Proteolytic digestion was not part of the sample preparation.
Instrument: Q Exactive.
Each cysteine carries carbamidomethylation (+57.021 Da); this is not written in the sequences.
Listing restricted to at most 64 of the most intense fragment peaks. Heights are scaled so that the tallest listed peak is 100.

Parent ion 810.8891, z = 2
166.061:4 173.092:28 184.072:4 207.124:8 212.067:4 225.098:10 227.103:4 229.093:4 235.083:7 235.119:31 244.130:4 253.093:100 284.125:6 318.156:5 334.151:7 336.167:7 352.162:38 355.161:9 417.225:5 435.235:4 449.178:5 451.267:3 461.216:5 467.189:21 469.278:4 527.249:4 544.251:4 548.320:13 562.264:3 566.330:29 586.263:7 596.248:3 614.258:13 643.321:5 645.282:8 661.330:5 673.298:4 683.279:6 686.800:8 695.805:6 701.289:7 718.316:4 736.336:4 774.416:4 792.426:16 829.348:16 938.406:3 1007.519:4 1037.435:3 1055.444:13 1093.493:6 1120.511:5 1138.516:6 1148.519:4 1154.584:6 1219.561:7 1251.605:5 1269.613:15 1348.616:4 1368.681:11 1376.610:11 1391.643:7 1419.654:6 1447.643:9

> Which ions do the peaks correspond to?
{"y4": 469.278, "y5": 566.330, "y7": 792.426, "y9": 1007.519, "y10": 1154.584, "y11": 1269.613, "y12": 1368.681, "b2": 253.093, "b3": 352.162, "b4": 467.189, "b5": 614.258, "b6": 701.289, "b7": 829.348, "b9": 1055.444, "b11^2+": 645.282, "b12^2+": 695.805, "y4-18": 451.267, "y5-18": 548.320, "y7-18": 774.416, "y11-18": 1251.605, "b2-18": 235.083, "b3-18": 334.151, "b4-18": 449.178, "b5-18": 596.248, "b6-18": 683.279, "b9-18": 1037.435, "b12-18^2+": 686.800, "b13-18^2+": 736.336, "a2": 225.098, "a5": 586.263, "a6": 673.298, "int. PH-28": 207.124, "int. PE": 227.103, "int. PH": 235.119, "int. PHT-18": 318.156, "int. PHT": 336.167, "int. QPE": 355.161, "int. PHTV": 435.235, "int. PEPH": 461.216, "int. PEPHT": 562.264, "int. PEPHTV": 661.330}

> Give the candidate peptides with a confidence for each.
DHVDFSQPEPHTVL (high, 99%)